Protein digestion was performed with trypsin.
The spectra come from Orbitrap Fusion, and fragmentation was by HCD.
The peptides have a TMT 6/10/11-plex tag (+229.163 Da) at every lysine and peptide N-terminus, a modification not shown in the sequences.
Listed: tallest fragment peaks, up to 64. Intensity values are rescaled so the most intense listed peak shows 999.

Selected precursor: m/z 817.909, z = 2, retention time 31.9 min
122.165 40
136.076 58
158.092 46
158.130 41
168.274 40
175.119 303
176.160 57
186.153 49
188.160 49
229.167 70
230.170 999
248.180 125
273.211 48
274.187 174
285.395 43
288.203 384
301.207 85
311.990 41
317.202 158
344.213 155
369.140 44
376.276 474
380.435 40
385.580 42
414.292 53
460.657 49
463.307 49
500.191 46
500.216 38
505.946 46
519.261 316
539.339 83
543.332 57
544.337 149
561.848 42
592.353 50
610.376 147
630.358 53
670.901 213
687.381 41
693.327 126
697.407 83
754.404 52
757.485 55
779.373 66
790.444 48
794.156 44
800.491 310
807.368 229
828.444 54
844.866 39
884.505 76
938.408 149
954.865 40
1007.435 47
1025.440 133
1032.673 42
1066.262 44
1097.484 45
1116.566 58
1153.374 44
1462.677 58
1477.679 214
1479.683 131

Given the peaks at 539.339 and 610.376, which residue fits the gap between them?
Gap: 71.037 | Match: alanine (A) | Residue mass: 71.037

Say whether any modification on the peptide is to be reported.
No, there is none to report.

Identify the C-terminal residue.
Lysine, i.e. K.

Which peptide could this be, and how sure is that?
- SSDSSNMSAYK	high, 99%

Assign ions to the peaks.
{"tag ion": 230.170, "y1": 376.276, "b3": 519.261, "b6": 807.368, "b1": 317.202, "b7": 938.408, "y3": 610.376, "b8": 1025.440, "b5": 693.327, "y2": 539.339, "y4": 697.407, "a6": 779.373, "immonium Y": 136.076, "y5": 828.444, "b8-H2O": 1007.435}

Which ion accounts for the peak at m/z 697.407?
Ion: y4. m/z: 697.407. Corresponds to the last 4 residues (SAYK), charge 1+.

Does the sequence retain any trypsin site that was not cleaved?
The peptide contains none.

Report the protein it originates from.
Cytochrome c oxidase subunit 6B1 (CG14235-RA, C1C592), residues 41 to 51 (shared; other genes: 1).